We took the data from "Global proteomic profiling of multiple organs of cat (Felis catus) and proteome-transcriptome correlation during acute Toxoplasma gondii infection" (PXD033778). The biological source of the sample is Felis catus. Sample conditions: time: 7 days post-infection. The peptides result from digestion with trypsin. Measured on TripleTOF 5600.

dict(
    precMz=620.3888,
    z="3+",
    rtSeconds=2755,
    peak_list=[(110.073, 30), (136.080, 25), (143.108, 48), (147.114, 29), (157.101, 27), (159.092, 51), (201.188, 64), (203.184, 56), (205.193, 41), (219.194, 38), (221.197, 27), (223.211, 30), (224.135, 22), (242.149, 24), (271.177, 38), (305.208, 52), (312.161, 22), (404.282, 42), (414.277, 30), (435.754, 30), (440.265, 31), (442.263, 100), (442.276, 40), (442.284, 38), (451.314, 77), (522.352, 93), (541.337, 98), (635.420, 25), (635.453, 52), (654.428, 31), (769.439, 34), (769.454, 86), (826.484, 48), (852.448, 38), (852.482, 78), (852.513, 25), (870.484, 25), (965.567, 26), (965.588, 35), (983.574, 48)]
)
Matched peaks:
- y(1), 451.314
- y(2), 522.352
- b(1), 442.276
- b(2), 541.337
- b(2)++, 271.177
- b(3), 654.428
- b(4), 769.454
- b(5), 870.484
- b(5)++, 435.754
- b(6), 983.574
- b(5)-H2O, 852.482
- b(6)-H2O, 965.567
- a(1), 414.277
- internal-IQ, 242.149
- imm(H), 110.073
Putative peptide: [+304.2054]-HVLDTLIQLAK[+304.2054]
Reliability: high, 99%
Elemental formula: C71[13C]14H147N21[15N]2O22 | Theoretical neutral mass: 1858.1501 Da | Precursor mass error: -3.0 ppm | Bonds covered: 8 of 10 | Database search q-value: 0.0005 | Species: Felis catus